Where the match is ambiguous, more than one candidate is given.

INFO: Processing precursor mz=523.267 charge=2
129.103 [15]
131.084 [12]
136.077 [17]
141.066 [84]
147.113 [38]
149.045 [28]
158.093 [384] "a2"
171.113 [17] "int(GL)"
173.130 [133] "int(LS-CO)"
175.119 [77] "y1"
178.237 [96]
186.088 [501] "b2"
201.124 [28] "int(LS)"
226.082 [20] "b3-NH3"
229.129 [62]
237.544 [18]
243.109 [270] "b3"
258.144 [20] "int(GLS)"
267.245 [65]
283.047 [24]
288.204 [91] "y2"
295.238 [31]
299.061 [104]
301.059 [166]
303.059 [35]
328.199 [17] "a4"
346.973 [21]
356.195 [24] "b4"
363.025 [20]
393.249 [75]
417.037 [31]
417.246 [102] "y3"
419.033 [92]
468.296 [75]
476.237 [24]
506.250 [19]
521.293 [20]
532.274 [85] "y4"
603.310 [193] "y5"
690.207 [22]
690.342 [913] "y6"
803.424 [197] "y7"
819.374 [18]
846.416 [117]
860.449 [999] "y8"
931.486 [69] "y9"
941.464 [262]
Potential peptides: {"NAGLSADELR": 0.99}
PTMs: none

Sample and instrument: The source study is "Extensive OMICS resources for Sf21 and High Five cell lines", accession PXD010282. Organisms in this study: Spodoptera frugiperda and Trichoplusia ni. The proteins were cleaved with trypsin. Fragment m/z values are singly charged equivalents where a charge could be assigned, and as recorded otherwise.